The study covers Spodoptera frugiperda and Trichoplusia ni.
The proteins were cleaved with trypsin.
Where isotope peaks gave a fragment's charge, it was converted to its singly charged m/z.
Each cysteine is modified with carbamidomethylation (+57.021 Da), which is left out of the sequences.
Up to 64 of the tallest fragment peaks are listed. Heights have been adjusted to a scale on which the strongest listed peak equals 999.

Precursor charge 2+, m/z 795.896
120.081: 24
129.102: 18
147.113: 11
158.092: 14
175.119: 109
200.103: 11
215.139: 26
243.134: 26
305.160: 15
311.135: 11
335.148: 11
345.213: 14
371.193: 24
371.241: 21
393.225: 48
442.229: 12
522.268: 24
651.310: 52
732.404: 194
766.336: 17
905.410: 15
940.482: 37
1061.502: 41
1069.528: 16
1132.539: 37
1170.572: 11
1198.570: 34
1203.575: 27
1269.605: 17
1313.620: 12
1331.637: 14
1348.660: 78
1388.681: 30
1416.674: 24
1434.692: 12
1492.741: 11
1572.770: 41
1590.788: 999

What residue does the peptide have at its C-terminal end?
Arginine [R].

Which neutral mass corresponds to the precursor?
Taking the proton mass 1.00728 off the m/z and then multiplying by 2 gives 1589.777 Da.

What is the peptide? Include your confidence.
LEQAAGVRDEEAFR - confident

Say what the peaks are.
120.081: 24 [Imm-F]
129.102: 18 [?]
147.113: 11 [?]
158.092: 14 [y1-NH3]
175.119: 109 [y1]
200.103: 11 [int(AAG)]
215.139: 26 [a2]
243.134: 26 [b2]
305.160: 15 [y2-NH3]
311.135: 11 [?]
335.148: 11 [?]
345.213: 14 [?]
371.193: 24 [b3]
371.241: 21 [?]
393.225: 48 [y3]
442.229: 12 [b4]
522.268: 24 [y4]
651.310: 52 [y5]
732.404: 194 [?]
766.336: 17 [y6]
905.410: 15 [y7-NH3]
940.482: 37 [b9]
1061.502: 41 [y9-NH3]
1069.528: 16 [b10]
1132.539: 37 [y10-NH3]
1170.572: 11 [a11]
1198.570: 34 [b11]
1203.575: 27 [y11-NH3]
1269.605: 17 [b12]
1313.620: 12 [?]
1331.637: 14 [y12-NH3]
1348.660: 78 [y12]
1388.681: 30 [a13]
1416.674: 24 [b13]
1434.692: 12 [?]
1492.741: 11 [?]
1572.770: 41 [?]
1590.788: 999 [parent]

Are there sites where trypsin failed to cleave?
n = 1; after R8.

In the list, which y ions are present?
y1, y3, y4, y5, y6 and y12.